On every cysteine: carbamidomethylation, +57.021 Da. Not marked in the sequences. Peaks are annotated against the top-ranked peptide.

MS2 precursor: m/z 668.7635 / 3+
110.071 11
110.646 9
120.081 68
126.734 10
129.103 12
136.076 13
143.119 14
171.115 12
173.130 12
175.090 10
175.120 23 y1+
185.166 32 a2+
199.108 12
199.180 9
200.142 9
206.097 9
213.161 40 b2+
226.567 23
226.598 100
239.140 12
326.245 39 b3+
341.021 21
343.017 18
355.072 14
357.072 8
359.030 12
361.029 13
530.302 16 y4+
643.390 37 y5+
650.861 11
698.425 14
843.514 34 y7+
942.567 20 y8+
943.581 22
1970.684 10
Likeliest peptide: VILVPTIGGLVVSILNQLR [90%]
PTMs: none
Mass error: +9.0 ppm
Share of listed intensity explained: 33%
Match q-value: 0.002
Precursor neutral mass: 2003.269 Da
Residues whose order the peaks leave open: V1-I2, V4-V11, S13-I14, N16-L18

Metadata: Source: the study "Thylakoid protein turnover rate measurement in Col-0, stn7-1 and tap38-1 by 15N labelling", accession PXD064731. Organism(s): Arabidopsis thaliana. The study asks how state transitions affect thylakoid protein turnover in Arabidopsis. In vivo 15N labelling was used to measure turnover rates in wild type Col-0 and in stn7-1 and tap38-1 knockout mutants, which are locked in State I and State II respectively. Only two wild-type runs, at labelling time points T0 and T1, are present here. Recorded for this sample: strain: Col-0; genotype: wild type; treatment: 15N metabolic labelling. The proteins had been digested by trypsin. Peptides were fragmented with HCD and the spectra were recorded on Orbitrap Exploris 240.